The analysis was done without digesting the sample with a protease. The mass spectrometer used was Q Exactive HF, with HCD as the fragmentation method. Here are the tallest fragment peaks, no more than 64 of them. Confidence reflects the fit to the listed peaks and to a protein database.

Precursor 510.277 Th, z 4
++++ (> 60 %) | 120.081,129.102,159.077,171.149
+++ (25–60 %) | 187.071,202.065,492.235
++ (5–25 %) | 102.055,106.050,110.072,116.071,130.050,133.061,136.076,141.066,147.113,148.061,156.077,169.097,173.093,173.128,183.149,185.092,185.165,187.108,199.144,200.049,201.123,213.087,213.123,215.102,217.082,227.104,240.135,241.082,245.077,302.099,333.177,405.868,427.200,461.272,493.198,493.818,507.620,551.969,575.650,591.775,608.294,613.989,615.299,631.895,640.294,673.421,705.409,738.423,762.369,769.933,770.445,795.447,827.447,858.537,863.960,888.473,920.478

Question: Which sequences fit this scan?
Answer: VVDADEM(ox)YLKGKLVKKEG
Confidence in the match: firm, 99%

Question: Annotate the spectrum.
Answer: y3 = 333.177 | y4 = 461.272 | y6 = 673.421 | y8 = 858.537 | y9^2+ = 493.818 | y11^2+ = 631.895 | y12^2+ = 705.409 | y13^2+ = 769.933 | y14^2+ = 827.447 | y14^3+ = 551.969 | y15^3+ = 575.650 | y16^2+ = 920.478 | y16^3+ = 613.989 | b2 = 199.144 | y2-H2O = 187.071 | y14-CH4SO^2+ = 795.447 | a2 = 171.149 | int. DAD = 302.099 | Imm-E = 102.055 | Imm-Y = 136.076

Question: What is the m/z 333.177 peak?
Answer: The ion y3 accounts for m/z 333.177: the last 3 residues (KEG), charge 1+.

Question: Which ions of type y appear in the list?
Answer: y3, y4, y6, y8, y9, y11, y12, y13, y14, y15 and y16.

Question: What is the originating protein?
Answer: Fast skeletal muscle myosin heavy chain isoform 2 (G0YU49), residues 40 to 57 (not unique: other genes encoding it, 3).